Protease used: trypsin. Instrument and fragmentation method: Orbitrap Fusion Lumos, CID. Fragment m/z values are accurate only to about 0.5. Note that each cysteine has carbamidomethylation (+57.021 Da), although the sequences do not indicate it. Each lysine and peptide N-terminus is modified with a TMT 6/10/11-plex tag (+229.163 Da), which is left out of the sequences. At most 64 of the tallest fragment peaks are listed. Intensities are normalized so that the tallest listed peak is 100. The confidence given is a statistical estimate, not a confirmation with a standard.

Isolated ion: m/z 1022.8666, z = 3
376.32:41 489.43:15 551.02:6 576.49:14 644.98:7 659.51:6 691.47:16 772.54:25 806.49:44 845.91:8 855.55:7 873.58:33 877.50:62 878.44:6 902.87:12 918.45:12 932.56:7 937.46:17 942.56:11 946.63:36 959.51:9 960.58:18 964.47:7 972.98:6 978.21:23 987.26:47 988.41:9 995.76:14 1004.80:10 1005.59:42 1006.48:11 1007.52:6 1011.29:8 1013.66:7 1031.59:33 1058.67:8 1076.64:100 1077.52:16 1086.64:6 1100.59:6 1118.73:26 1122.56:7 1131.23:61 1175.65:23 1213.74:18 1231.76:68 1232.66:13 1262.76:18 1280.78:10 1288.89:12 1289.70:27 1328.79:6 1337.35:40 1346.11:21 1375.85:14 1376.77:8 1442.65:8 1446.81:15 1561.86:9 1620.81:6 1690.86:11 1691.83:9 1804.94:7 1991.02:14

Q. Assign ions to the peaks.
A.
376.32 → y1
489.43 → y2
576.49 → y3
644.98 → b11(2+)
659.51 → b4
691.47 → y4
772.54 → b5
806.49 → y5
845.91 → b15(2+)
855.55 → b6-H2O
873.58 → b6
877.50 → y6
878.44 → y6 iso1
902.87 → b16(2+)
918.45 → y16(2+)
932.56 → a7
937.46 → b17-H2O(2+)
942.56 → b7-H2O
946.63 → b17(2+)
960.58 → b7
987.26 → b18-H2O(2+)
1005.59 → y7
1006.48 → y7 iso1
1013.66 → b8-H2O
1031.59 → b8 or b19(2+)
1058.67 → y8-H2O
1076.64 → y8
1077.52 → y8 iso1
1086.64 → b20-H2O(2+)
1100.59 → b9-H2O
1118.73 → b9
1131.23 → b21(2+)
1175.65 → y9
1213.74 → b10-H2O
1231.76 → b10
1232.66 → b10 iso1
1262.76 → y10
1280.78 → b24-H2O(2+)
1288.89 → b11
1289.70 → b24(2+) or y24-H2O(2+)
1337.35 → b25-H2O(2+)
1346.11 → b25(2+)
1375.85 → b12
1376.77 → y11
1446.81 → b13
1561.86 → b14
1620.81 → y13
1690.86 → b15
1804.94 → b16
1991.02 → b18

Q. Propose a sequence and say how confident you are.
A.
1) IQTSLTSASLGSADENSVAQADDSLK (prob. 99%)

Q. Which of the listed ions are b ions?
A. b4, b5, b6, b7, b9, b10, b11, b12, b13, b14, b15, b16, b17, b18, b21 and b25.

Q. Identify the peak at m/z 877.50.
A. m/z 877.50 = y6; the last 6 residues (ADDSLK), charge 1+.

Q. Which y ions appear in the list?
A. y1, y2, y3, y4, y5, y6, y7, y8, y9, y10, y11, y13 and y16.

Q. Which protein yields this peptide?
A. Tuberin (TSC2, P49815), residues 991 to 1016.